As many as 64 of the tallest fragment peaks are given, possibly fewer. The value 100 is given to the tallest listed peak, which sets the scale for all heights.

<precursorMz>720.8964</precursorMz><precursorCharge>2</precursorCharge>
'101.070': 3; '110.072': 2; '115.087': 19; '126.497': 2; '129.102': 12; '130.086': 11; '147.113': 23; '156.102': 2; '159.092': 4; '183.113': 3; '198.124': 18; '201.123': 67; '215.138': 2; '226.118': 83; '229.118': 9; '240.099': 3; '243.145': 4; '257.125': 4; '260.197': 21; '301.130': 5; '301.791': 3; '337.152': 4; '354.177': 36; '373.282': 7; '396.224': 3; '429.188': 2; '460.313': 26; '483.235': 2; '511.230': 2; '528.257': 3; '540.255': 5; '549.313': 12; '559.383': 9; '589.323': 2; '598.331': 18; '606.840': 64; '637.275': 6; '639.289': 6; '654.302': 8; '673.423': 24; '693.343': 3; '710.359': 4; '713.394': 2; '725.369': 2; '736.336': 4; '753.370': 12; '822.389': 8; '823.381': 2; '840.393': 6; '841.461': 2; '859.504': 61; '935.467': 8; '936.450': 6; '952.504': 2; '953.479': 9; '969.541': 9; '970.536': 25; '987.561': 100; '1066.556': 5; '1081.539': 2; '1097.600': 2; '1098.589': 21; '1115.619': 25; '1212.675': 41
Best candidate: DIPQQWNVSLLK 0.99
PTMs: none | Chemical formula: C66H105N17O19 | Error: +0.7 ppm | Intensity explained: 85% | Protein match: xanthine dehydrogenase (SMACR_04084, A0A8S8ZLZ7) | Species: Sordaria macrospora | Observed mass: 1439.778 Da | Residues the ladder does not order: D1-I2
Assigned peaks:
147.113 y1
260.197 y2
373.282 y3
460.313 y4
559.383 y5
673.423 y6
859.504 y7
987.561 y8
1115.619 y9
1212.675 y10
606.840 y10++
229.118 b2
129.102 y1-H2O
130.086 y1-NH3
970.536 y8-NH3
1097.600 y9-H2O
1098.589 y9-NH3
549.313 y9-H2O++
598.331 y10-NH3++
201.123 a2
198.124 int PQ-CO
226.118 int PQ
257.125 int QQ
301.130 int WN
354.177 int PQQ
429.188 int QWN
528.257 int QWNV
540.255 int PQQW
654.302 int PQQWN
753.370 int PQQWNV
101.070 imm Q
159.092 imm W

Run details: This one is from Sordaria macrospora. Sample conditions: strain: R19027 (wild type); genotype: wild type; genome: PRJNA391581; material: mycelium; time: 7 days; medium: BMM liquid medium; method: trypsin digestion, pH 8. Digested with trypsin.